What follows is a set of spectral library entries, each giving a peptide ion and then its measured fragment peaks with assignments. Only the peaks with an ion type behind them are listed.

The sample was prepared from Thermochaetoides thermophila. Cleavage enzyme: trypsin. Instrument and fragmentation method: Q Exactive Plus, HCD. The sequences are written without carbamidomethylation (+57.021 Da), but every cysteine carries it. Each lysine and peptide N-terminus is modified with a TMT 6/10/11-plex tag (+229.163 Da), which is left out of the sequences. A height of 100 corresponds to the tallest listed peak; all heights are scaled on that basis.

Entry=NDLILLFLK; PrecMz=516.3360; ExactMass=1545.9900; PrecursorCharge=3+
m/z | интенсивность [%] | отнесение
:-: | :-: | :-:
120.080 | 26.1 | F immonium
199.180 | 3.8 | internal LI-CO
227.175 | 3.1 | internal LI
230.170 | 6.4 | intact tag
233.164 | 10.7 | internal LF-CO
261.159 | 3.5 | internal LF
318.717 | 1.2 | y3 2+
376.275 | 60.2 | y1
459.239 | 21.7 | b2
489.358 | 62.9 | y2
544.327 | 1.7 | a3
572.323 | 54.0 | b3
636.427 | 69.2 | y3
657.412 | 6.1 | a4
685.407 | 100.0 | b4
749.511 | 22.5 | y4
770.497 | 4.5 | a5
798.491 | 78.7 | b5
862.594 | 6.2 | y5
883.579 | 1.6 | a6
911.575 | 23.1 | b6
1058.642 | 2.6 | b7
//
Probability: 0.99

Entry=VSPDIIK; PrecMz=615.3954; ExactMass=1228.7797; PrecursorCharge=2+
m/z | интенсивность [%] | отнесение
:-: | :-: | :-:
230.169 | 100.0 | intact tag
301.242 | 28.7 | a1
329.237 | 44.1 | b1
376.274 | 66.0 | y1
388.275 | 6.3 | a2
416.270 | 33.5 | b2
489.358 | 25.5 | y2
602.442 | 42.2 | y3
606.389 | 8.6 | prec-H2O 2+
628.348 | 47.7 | b4
717.468 | 5.6 | y4
741.434 | 22.7 | b5
814.522 | 51.6 | y5
854.518 | 16.4 | b6
901.553 | 59.2 | y6
//
Probability: 0.99

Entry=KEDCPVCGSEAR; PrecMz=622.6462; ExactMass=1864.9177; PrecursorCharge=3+
m/z | интенсивность [%] | отнесение
:-: | :-: | :-:
158.092 | 3.7 | y1-NH3
175.119 | 15.9 | y1
229.129 | 4.4 | y2-NH3
230.170 | 8.1 | intact tag
246.155 | 45.6 | y2
294.217 | 3.2 | b1 2+
358.738 | 7.2 | b2 2+
416.251 | 100.0 | b3 2+
438.204 | 3.3 | y8 2+
496.267 | 25.3 | b4 2+
519.252 | 8.5 | y5
544.792 | 9.4 | b5 2+
594.328 | 24.9 | b6 2+
616.643 | 12.5 | prec-H2O 3+
616.975 | 16.6 | prec-NH3 3+
662.254 | 2.4 | y6-NH3
674.338 | 8.9 | b7 2+
679.282 | 24.3 | y6
702.854 | 8.5 | b8 2+
737.364 | 7.1 | b9-H2O 2+
746.371 | 13.4 | b9 2+
778.350 | 8.0 | y7
801.887 | 6.8 | b10-H2O 2+
810.891 | 34.7 | b10 2+
831.497 | 7.9 | b3
846.402 | 9.5 | b11 2+
875.402 | 25.3 | y8
991.528 | 3.0 | b4
1018.415 | 2.6 | y9-NH3
1035.434 | 34.5 | y9
1150.462 | 4.0 | y10
1187.651 | 1.9 | b6
1279.496 | 2.1 | y11
//
Probability: 0.99

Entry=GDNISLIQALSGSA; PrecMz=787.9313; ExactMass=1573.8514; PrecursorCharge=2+
m/z | интенсивность [%] | отнесение
:-: | :-: | :-:
145.060 | 3.6 | internal SG
157.133 | 2.0 | internal AL-CO
159.076 | 5.3 | y2-H2O
172.108 | 2.6 | internal QA-CO
177.087 | 5.1 | y2
185.128 | 2.0 | internal AL
200.102 | 6.1 | internal QA
201.123 | 3.6 | internal IS
216.097 | 3.5 | y3-H2O
227.175 | 1.5 | internal LI
230.170 | 3.4 | intact tag
232.092 | 3.9 | internal SGS
234.108 | 1.9 | y3
242.149 | 12.2 | internal IQ
272.159 | 2.3 | internal ALS
303.129 | 6.6 | y4-H2O
313.186 | 7.6 | internal IQA
321.139 | 3.3 | y4
355.233 | 2.1 | internal LIQ
402.217 | 3.9 | b2
416.211 | 2.3 | y5-H2O
434.223 | 2.0 | y5
516.260 | 7.6 | b3
601.350 | 5.9 | a4
629.344 | 15.9 | b4
698.366 | 24.9 | b5-H2O
716.376 | 33.4 | b5
801.466 | 8.4 | a6
811.450 | 11.4 | b6-H2O
829.460 | 100.0 | b6
914.550 | 3.6 | a7
942.544 | 43.8 | b7
1042.610 | 2.2 | a8
1070.602 | 18.5 | b8
1141.639 | 14.2 | b9
1254.723 | 2.7 | b10
//
Probability: 0.99